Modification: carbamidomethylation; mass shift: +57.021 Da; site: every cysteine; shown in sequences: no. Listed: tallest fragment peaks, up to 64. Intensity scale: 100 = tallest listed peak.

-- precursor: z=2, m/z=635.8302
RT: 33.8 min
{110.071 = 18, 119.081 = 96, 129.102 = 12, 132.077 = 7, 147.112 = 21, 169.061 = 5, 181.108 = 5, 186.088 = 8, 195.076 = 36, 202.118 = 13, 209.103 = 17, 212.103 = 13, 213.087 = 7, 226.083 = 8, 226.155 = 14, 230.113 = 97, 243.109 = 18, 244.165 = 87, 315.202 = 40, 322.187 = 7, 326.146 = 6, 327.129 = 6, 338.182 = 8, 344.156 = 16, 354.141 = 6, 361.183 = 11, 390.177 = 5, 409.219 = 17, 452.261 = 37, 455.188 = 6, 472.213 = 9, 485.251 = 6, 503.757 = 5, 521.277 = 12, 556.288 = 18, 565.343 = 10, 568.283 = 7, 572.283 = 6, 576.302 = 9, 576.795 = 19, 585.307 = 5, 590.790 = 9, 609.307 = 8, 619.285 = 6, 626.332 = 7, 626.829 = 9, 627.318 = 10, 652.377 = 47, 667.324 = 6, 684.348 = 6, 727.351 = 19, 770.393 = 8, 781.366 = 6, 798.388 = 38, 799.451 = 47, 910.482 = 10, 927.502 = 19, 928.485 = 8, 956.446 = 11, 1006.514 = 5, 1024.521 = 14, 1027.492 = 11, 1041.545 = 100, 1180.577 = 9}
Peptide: TQNQFSIHAPK
Confidence: near certain, 99%
Mods: none
Formula: C56H87N17O17
Calculated monoisotopic mass: 1269.6466 Da
Error: -0.6 ppm
Share of listed intensity explained: 70%
Bonds covered: 10 of 10
Neutral mass: 1269.646 Da
Fragment assignments: 1041.545 (y9+); 230.113 (b2+); 244.165 (y2+); 799.451 (y7+); 652.377 (y6+); 315.202 (y3+); 452.261 (y4+); 147.112 (y1+); 576.795 (y10-NH3++); 927.502 (y8+); 110.071 (imm H); 243.109 (internal QN); 209.103 (internal HA); 409.219 (internal SIHA); 344.156 (b3+); 226.155 (y2-H2O+); 1024.521 (y9-NH3+); 202.118 (a2+); 212.103 (b2-H2O+); 129.102 (y1-H2O+); 521.277 (y9++); 1027.492 (b9+); 627.318 (p-NH3++); 565.343 (y5+); 910.482 (y8-NH3+); 472.213 (b4+); 576.302 (y10-H2O++); 626.829 (p-H2O++); 338.182 (internal SIH); 213.087 (b2-NH3+); 322.187 (internal IHA); 485.251 (internal FSIH); 327.129 (b3-NH3+); 326.146 (b3-H2O+); 619.285 (b5+); 455.188 (b4-NH3+); 585.307 (y10++); 181.108 (internal HA-CO); 390.177 (internal NQF)

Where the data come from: Alkaline extraction (pH 12.5), acid precipitation (pH 4.5), resolubilization at pH 7.2, 3 kDa ultrafiltration; DTT/IAA, S-trap trypsin digestion; nanoLC C18 100-min gradient, Orbitrap Exploris 480 DDA. Conditions of this sample: organism: Brassica napus; material: rapeseed protein isolate; extract: alkaline extraction, acid precipitation, soluble at pH 7.2, ultrafiltration 3 kDa. Protease used: trypsin. Instrument: Orbitrap Exploris 480; fragmentation: HCD.